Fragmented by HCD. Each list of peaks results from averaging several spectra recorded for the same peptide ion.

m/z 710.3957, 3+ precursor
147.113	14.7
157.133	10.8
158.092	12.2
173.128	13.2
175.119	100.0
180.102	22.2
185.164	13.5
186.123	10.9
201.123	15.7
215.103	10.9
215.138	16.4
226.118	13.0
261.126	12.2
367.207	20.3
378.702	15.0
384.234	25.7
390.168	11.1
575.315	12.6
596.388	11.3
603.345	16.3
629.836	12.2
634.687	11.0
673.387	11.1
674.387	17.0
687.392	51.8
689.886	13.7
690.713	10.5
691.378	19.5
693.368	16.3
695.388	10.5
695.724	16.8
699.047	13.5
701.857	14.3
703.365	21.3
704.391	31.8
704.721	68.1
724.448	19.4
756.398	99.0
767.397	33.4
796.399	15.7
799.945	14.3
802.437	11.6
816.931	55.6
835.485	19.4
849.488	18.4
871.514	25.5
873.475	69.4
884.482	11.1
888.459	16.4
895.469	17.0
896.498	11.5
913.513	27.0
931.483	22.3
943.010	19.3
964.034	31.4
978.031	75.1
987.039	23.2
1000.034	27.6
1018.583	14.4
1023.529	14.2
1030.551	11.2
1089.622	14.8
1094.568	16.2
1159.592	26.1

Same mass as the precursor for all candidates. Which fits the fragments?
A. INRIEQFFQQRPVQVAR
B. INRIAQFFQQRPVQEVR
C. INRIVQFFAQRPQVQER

It is C, INRIVQFFAQRPQVQER.

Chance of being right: 99%
Peak identities: 175.12 (y1), 756.40 (y6), 978.03 (b16(2+)), 873.48 (y14(2+)), 704.72 (parent-17(3+)), 816.93 (y13(2+)), 687.39 (b11(2+)), 767.40 (y12(2+)), 704.39 (parent-18(3+)), 1000.03 (y16-17(2+)), 913.51 (b15(2+)), 384.23 (b3), 871.51 (b7), 703.37 (y11(2+)), 367.21 (b3-17), 724.45 (b6), 943.01 (y15-17(2+)), 849.49 (b14(2+)), 895.47 (y7-17), 1094.57 (y9-17), 378.70 (y6(2+)), 1089.62 (b9), 1018.58 (b8), 799.95 (b13(2+)), 1023.53 (y8-17), 226.12 (internal-PQ), 158.09 (y1-17), 629.84 (y10(2+)), 596.39 (b5), 634.69 (y15(3+))